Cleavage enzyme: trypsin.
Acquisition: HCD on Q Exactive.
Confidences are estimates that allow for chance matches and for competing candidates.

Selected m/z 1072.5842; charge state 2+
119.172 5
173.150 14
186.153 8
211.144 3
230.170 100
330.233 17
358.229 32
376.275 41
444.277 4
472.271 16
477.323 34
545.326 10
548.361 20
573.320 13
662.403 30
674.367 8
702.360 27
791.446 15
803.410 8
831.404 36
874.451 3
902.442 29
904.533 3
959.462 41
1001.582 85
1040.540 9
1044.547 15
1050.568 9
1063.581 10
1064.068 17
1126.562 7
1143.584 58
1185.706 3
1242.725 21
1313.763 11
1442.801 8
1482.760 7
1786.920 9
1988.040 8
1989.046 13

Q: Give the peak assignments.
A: PL internal at 211.144, whole tag at 230.170, a1 at 330.233, b1 at 358.229, y1 at 376.275, a2 at 444.277, b2 at 472.271, y2 at 477.323, a3 at 545.326, y3 at 548.361, b3 at 573.320, y4 at 662.403, a4 at 674.367, b4 at 702.360, y5 at 791.446, a5 at 803.410, b5 at 831.404, a6 at 874.451, b6 at 902.442, y6 at 904.533, b7 at 959.462, y7 at 1001.582, parent-H2O++ at 1063.581, parent-NH3++ at 1064.068, b9-NH3 at 1126.562, b9 at 1143.584, y9 at 1185.706, y10 at 1242.725, y11 at 1313.763, y12 at 1442.801, b12 at 1482.760

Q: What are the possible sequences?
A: {"[TMT6plex]-QNTEEAGLAPLENATK[TMT6plex]": "99%"}

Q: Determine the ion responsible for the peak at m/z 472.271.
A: The signal at m/z 472.271 corresponds to b2, namely the first 2 residues (QN), charge 1+.

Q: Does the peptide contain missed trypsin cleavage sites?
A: No.

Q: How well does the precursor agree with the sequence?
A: Theoretical m/z 1072.5836; mass error +0.6 ppm.

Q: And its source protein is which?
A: CDC16 cell division cycle 16 homolog (S. cerevisiae) (Cdc16, Q4V884), residues 573 to 588.